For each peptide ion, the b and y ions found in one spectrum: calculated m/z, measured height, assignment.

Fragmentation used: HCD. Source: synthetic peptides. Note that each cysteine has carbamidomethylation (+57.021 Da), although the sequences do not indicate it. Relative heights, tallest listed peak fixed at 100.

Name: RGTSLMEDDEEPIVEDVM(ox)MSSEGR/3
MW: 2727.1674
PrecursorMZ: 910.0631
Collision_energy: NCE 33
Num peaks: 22
158.092 5 b3^2+
175.119 30 y1
232.140 18 y2
361.183 8 y3
448.215 13 y4
515.294 14 b5
535.247 28 y5
646.334 22 b6
666.288 17 y6
733.337 12 y13^2+
775.377 13 b7
813.323 21 y7
890.404 19 b8
912.391 12 y8
1005.431 27 b9
1027.418 24 y9
1134.473 35 b10
1156.461 28 y10
1255.529 26 y11
1263.516 100 b11
1465.666 8 y13
1473.653 15 b13

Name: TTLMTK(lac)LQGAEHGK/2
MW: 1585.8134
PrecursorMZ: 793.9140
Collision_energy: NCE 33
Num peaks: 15
147.113 18 y1
203.103 38 b2
204.134 28 y2
316.187 40 b3
341.193 61 y3
541.273 16 y5
570.804 13 y10^2+
598.294 55 y6
692.866 15 y12^2+
726.353 30 y7
839.437 79 y8
1039.553 43 y9
1140.601 100 y10
1271.641 55 y11
1384.725 14 y12

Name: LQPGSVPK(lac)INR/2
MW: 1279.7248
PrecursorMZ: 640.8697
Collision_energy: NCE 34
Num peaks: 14
175.119 4 y1
242.150 15 b2
289.162 2 y2
350.211 6 y5^2+
396.224 1 b4
399.745 1 y6^2+
402.246 2 y3
520.298 17 y9^2+
602.362 2 y4
699.415 58 y5
798.483 5 y6
885.515 8 y7
942.537 15 y8
1039.589 100 y9

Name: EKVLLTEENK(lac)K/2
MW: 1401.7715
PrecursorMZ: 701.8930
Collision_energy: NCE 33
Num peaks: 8
147.113 12 y1
258.145 9 b2
357.213 100 b3
470.297 34 b4
583.381 7 b5
820.405 56 y6
933.489 63 y7
1046.573 32 y8

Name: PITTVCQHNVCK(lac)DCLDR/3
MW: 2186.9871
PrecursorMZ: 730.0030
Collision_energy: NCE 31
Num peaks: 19
175.119 90 y1
202.119 2 y3^2+
211.144 100 b2
290.146 14 y2
312.192 32 b3
339.647 1 y5^2+
403.230 4 y3
413.239 6 b4
512.308 5 b5
626.276 1 y9^2+
655.803 2 b11^2+
672.339 4 b6
800.397 1 b7
813.374 7 b13^2+
878.404 1 y6
937.456 1 b8
1045.974 2 y16^2+
1137.503 3 y8
1251.546 15 y9

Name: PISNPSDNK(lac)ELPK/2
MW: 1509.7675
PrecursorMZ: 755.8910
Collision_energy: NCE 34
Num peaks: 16
147.113 25 y1
211.144 64 b2
244.166 63 y2
298.176 34 b3
357.250 14 y3
412.219 29 b4
486.292 12 y4
513.249 6 b9^2+
550.285 28 y9^2+
800.451 43 y6
915.478 10 y7
1002.510 20 y8
1099.563 100 y9
1154.532 9 b10
1213.606 16 y10
1300.638 81 y11

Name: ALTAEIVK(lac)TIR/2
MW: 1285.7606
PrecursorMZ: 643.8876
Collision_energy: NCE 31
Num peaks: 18
175.119 93 y1
185.128 100 b2
286.176 41 b3
288.203 27 y2
344.721 4 y5^2+
389.251 22 y3
401.263 6 y6^2+
465.785 2 y7^2+
486.256 30 b5
551.827 11 y9^2+
589.367 47 y4
599.340 22 b6
688.435 72 y5
801.519 74 y6
930.562 75 y7
999.572 1 b9
1001.599 47 y8
1102.647 100 y9

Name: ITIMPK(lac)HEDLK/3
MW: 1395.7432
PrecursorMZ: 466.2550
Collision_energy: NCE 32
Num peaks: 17
147.113 50 y1
215.139 100 b2
260.197 70 y2
321.166 2 y5^2+
328.223 3 b3
375.224 5 y3
459.264 2 b4
469.751 84 y7^2+
504.266 16 y4
535.271 36 y8^2+
591.813 4 y9^2+
641.325 25 y5
642.337 26 y10^2+
841.441 14 y6
938.494 89 y7
1069.535 17 y8
1137.561 2 b9

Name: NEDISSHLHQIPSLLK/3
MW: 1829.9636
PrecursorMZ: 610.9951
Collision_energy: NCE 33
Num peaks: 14
147.113 100 y1
187.144 23 y3^2+
244.093 35 b2
260.197 49 y2
359.120 28 b3
373.281 11 y3
468.287 18 y8^2+
557.366 76 y5
593.359 15 y10^2+
680.391 49 y12^2+
736.933 27 y13^2+
794.446 26 y14^2+
798.508 14 y7
935.567 56 y8

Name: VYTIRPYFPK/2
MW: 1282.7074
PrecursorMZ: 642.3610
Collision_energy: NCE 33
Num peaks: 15
147.113 24 y1
244.166 100 y2
263.139 15 b2
364.187 7 b3
391.234 8 y3
511.295 9 y8^2+
592.827 15 y9^2+
633.372 14 b5
651.350 6 y5
807.451 8 y6
893.488 30 b7
920.535 17 y7
1021.583 66 y8
1040.556 96 b8
1184.646 26 y9

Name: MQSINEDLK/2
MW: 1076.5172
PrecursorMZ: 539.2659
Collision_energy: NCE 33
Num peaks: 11
147.113 21 y1
260.106 23 b2
260.197 31 y2
347.138 8 b3
366.200 1 y6^2+
375.224 10 y3
504.266 8 y4
618.309 26 y5
731.393 16 y6
818.425 100 y7
946.484 11 y8

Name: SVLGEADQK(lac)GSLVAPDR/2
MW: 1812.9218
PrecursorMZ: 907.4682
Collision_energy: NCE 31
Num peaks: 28
175.119 49 y1
187.108 55 b2
290.146 2 y2
300.192 15 b3
357.213 8 b4
387.199 100 y3
458.236 100 y4
486.256 7 b5
529.262 1 b10^2+
557.293 28 b6
557.304 28 y5
670.388 16 y6
672.320 8 b7
714.372 1 b14^2+
757.420 21 y7
800.378 3 b8
814.442 64 y8
1000.495 4 b9
1014.558 19 y9
1057.516 2 b10
1142.616 23 y10
1144.548 2 b11
1257.632 23 b12
1257.643 23 y11
1328.680 10 y12
1427.738 1 b14
1457.723 14 y13
1514.745 18 y14